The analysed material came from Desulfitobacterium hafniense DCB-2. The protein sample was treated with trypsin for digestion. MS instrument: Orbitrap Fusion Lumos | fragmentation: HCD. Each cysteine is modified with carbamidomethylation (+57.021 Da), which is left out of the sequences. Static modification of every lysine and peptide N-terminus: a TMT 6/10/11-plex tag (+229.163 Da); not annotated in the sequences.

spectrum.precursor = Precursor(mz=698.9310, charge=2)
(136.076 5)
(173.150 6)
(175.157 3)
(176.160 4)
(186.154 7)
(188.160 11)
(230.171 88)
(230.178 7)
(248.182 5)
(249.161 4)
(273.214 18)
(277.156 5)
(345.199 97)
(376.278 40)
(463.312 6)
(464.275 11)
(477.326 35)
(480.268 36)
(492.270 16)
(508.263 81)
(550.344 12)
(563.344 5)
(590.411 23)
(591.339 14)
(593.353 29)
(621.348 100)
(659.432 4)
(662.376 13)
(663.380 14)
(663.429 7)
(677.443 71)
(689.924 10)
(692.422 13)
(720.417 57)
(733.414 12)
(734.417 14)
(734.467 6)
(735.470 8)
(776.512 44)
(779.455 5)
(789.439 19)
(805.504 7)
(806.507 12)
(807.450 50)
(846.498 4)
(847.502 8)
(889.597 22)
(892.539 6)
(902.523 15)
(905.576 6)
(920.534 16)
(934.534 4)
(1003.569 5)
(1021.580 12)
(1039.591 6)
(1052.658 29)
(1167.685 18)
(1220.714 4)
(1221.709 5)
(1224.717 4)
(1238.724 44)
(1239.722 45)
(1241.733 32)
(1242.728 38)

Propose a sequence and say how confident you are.
DYLVSLTK - confident

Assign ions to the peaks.
imm(Y): 136.076
tag ion: 230.171
int YL-CO: 249.161
int YL: 277.156
b(1): 345.199
y(1): 376.278
y(2): 477.326
a(2): 480.268
b(2): 508.263
y(3): 590.411
a(3): 593.353
b(3): 621.348
y(4)-H2O: 659.432
y(4): 677.443
prec-H2O++: 689.924
a(4): 692.422
b(4): 720.417
y(5): 776.512
a(5): 779.455
b(5)-H2O: 789.439
b(5): 807.450
y(6): 889.597
a(6): 892.539
b(6)-H2O: 902.523
b(6): 920.534
b(7)-H2O: 1003.569
b(7): 1021.580
y(7): 1052.658